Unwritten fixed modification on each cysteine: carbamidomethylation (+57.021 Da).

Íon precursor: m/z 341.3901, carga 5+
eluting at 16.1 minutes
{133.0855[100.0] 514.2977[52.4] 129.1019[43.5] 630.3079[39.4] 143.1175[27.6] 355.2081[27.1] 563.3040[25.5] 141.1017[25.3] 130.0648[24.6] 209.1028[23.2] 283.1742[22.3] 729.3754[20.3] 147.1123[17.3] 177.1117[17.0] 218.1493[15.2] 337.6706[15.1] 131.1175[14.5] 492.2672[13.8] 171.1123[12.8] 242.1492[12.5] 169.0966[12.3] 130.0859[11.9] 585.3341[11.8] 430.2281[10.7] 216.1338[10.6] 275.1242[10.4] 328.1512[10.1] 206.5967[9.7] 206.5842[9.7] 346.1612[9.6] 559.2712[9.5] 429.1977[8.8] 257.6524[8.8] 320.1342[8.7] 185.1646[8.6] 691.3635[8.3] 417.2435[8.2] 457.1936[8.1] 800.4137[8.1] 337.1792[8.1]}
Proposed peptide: SKVDEAVAVLQAHHAK (confidence 0.99)
Modifications: none; Molecular formula: C74H123N23O23; Mass error: -1.2 ppm; Explained intensity: 40%; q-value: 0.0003; Protein match: Polyadenylate-binding protein (Pabpc4, Q6PHQ9); Organism: Mus musculus; Measured neutral mass: 1701.914 Da; Residues the ladder does not order: S1-K2, V3-D4, V9-L10
Fragment annotation:
147.11	y1
218.15	y2
355.21	y3
492.27	y4
563.30	y5
691.36	y6
216.13	b2
430.23	b4
559.27	b5
630.31	b6
729.38	b7
800.41	b8
129.10	y1-18
130.09	y1-17
337.67	y6-17(2+)
242.15	internal AVA
346.16	internal AHH

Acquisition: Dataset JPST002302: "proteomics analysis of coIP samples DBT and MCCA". Organism(s): Mus musculus. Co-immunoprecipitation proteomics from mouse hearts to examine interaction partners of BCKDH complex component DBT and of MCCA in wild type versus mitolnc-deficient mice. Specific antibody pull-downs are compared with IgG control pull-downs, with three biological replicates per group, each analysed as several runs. Experimental condition: genotype: wild type; treatment: IgG control pull-down. Peptides were generated by digestion with trypsin. The fragmentation method was HCD, and the measurements were made on Q Exactive.